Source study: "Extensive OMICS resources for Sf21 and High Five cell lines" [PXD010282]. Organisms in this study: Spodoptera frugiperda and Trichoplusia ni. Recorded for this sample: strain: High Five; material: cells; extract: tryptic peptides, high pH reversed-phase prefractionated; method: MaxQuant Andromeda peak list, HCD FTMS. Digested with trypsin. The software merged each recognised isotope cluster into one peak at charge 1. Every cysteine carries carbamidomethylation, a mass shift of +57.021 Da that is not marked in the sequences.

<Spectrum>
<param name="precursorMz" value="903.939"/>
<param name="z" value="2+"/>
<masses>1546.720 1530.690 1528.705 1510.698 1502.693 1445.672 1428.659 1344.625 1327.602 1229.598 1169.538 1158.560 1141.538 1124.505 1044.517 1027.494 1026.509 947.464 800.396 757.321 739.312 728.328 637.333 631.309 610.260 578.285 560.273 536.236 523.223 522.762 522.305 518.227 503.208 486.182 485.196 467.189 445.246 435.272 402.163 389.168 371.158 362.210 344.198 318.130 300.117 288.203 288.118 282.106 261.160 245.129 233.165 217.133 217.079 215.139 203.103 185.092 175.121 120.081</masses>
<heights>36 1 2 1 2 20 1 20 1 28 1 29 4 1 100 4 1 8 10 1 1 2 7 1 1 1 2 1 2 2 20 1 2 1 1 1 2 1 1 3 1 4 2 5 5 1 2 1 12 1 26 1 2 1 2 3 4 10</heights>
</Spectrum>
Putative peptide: FITTDANPFYDSFIR (0.99)
Modified residues: none | Monoisotopic mass: 1805.8625 Da | Backbone bonds with an ion: 13 of 14 | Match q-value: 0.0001 | Order taken from the database: F1-I2
Assigned peaks: y1 = 175.121, y2 = 288.203, y3 = 435.272, y4 = 522.305, y5 = 637.333, y6 = 800.396, y7 = 947.464, y8 = 1044.517, y8^2+ = 522.762, y9 = 1158.560, y10 = 1229.598, y11 = 1344.625, y12 = 1445.672, y13 = 1546.720, b2 = 261.160, b3 = 362.210, b5 = 578.285, y8-H2O = 1026.509, y8-NH3 = 1027.494, y9-NH3 = 1141.538, y11-NH3 = 1327.602, y13-H2O = 1528.705, b3-H2O = 344.198, b4-H2O = 445.246, b5-H2O = 560.273, b6-H2O = 631.309, a2 = 233.165, internal TT-H2O = 185.092, internal TT = 203.103, internal IT = 215.139, internal PF-CO = 217.133, internal PF = 245.129, internal TDA = 288.118, internal TTD-H2O = 300.117, internal TTD = 318.130, internal TTDA = 389.168, internal TDAN = 402.163, internal PFYD = 523.223, internal PFYDSF = 757.321, F immonium = 120.081